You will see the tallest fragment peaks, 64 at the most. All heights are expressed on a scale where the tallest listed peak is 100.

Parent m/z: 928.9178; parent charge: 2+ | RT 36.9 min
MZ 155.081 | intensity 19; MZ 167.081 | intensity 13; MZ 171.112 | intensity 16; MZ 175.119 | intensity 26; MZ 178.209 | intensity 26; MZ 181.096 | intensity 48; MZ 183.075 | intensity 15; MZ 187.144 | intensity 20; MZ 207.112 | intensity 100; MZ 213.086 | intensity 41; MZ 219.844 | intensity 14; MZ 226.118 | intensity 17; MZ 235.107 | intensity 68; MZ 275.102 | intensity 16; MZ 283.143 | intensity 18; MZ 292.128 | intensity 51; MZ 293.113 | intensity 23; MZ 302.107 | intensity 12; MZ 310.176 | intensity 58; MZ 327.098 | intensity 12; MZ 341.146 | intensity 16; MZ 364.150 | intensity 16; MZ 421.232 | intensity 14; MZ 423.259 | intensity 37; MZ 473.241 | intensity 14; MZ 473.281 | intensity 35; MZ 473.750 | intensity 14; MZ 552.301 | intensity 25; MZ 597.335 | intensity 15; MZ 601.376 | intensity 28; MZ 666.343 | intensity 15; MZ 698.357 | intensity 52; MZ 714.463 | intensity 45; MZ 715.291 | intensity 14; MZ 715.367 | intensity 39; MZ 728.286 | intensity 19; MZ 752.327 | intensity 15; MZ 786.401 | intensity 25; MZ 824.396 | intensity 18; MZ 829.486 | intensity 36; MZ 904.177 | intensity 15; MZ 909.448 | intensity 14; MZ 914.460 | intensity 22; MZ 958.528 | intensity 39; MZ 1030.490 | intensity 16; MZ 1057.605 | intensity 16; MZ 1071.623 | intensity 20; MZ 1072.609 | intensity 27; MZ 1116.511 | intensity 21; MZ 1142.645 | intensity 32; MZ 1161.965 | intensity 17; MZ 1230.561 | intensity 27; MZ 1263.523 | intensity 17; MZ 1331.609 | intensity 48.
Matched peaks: 207.112 is a2, 235.107 is b2, 310.176 is y2, 364.150 is internal AYE, 423.259 is y3, 552.301 is y4, 715.367 is y5, 786.401 is y6, 914.460 is y7, 1116.511 is y9, 1230.561 is y10, 1331.609 is y11
Plausible peptides: {"SFYQTNSDQAYELYK": "99%"}
PTMs: none
Error: -2.9 ppm
Matched intensity: 34%
Cleavages seen: 10 of 14
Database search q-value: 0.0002
Species: Flavobacterium johnsoniae
Precursor neutral mass: 1855.821 Da
Order taken from the database: S1-F2, Y3-Q4, S7-D8, Y14-K15

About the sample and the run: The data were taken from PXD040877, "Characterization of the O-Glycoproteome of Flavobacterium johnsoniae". Sample source (organism): Flavobacterium johnsoniae UW101. The sample: strain: UW101; extract: SDS-PAGE gel bands, trypsin digest. For digestion, trypsin was used. Acquired on Orbitrap Fusion Lumos.